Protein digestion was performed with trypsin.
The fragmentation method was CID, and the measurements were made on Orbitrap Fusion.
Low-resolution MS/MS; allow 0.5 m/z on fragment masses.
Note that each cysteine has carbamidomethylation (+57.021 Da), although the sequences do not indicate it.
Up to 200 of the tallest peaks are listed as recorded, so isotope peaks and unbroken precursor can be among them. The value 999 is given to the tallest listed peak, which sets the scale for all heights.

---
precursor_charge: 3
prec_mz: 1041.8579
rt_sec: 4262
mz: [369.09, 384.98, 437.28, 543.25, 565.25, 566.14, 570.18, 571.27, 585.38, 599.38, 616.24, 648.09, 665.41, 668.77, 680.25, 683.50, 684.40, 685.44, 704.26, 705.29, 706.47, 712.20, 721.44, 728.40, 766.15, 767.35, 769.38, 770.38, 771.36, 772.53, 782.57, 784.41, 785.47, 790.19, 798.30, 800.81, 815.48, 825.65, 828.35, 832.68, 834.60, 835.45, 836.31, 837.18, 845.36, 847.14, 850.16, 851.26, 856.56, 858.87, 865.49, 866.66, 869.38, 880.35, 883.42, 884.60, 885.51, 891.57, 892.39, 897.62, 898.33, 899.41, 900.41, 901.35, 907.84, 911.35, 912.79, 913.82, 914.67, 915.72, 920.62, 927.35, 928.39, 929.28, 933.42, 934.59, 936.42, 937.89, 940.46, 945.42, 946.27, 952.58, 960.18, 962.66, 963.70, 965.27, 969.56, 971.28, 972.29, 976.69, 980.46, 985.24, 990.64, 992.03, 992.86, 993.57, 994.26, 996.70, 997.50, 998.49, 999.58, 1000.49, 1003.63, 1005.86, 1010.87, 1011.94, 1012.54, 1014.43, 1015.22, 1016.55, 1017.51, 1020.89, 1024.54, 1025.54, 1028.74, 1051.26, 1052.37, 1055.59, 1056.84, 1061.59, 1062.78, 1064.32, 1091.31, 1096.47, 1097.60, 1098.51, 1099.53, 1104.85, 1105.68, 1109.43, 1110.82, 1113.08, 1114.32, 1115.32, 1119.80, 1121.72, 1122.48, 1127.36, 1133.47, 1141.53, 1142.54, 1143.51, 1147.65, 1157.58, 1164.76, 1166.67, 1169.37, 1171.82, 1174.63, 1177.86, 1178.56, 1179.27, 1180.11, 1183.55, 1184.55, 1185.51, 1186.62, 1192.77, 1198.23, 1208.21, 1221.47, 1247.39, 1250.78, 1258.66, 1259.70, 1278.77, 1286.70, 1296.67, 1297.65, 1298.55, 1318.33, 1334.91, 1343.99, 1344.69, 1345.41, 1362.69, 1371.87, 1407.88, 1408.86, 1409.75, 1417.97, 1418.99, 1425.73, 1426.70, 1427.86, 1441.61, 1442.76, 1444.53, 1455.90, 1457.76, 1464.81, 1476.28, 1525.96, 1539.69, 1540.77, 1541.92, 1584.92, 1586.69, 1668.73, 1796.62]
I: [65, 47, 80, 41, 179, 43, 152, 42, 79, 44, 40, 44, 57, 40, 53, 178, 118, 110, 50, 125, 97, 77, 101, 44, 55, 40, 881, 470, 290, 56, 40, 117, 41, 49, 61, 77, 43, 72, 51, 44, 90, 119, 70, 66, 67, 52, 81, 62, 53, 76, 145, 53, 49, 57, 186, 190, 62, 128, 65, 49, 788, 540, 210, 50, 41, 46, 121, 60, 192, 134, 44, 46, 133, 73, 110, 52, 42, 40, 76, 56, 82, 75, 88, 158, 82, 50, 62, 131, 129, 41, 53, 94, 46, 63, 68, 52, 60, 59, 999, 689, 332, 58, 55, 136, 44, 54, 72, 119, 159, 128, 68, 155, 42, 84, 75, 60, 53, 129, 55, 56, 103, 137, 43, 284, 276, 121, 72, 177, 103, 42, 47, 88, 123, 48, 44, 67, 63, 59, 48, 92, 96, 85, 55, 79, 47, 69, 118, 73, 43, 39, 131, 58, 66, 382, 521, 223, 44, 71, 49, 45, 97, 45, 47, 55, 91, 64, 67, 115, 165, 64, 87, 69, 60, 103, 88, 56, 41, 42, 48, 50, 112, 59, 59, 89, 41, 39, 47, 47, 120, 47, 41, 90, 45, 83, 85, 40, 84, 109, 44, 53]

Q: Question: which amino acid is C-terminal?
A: Arginine [R].

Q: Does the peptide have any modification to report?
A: Yes, report oxidation on M25.

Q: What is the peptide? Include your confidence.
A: VGKEGVITVEEGSGLENELSVVEGM(ox)QFDR (confidence 99%)

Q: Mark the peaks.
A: y3 at 437.28; y4 at 565.25; y4 iso1 at 566.14; b6 at 570.18; b6 iso1 at 571.27; b7 at 683.50; y5 at 712.20; y6 at 769.38; y6 iso1 at 770.38; b8 at 784.41; b8 iso1 at 785.47; b17++ at 850.16; b9-H2O at 865.49; b9-H2O iso1 at 866.66; b9 at 883.42; y15++ at 891.57; y7 at 898.33; y7 iso1 at 899.41; b18++ at 914.67; b19++ at 971.28; y8 at 997.50; y8 iso1 at 998.49; b10 at 1012.54; b20++ at 1014.43; b21++ at 1064.32; y9 at 1096.47; b11 at 1141.53; b23++ at 1178.56; y10 at 1183.55; y22++ at 1221.47; y11 at 1296.67; b27++ at 1417.97; y12 at 1425.73; b15 at 1455.90; y13 at 1539.69; y13 iso1 at 1540.77; b16 at 1584.92; y14 at 1668.73

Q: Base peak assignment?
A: Ion: y8. m/z: 997.50. Corresponds to the last 8 residues (VEGMQFDR), charge 1+.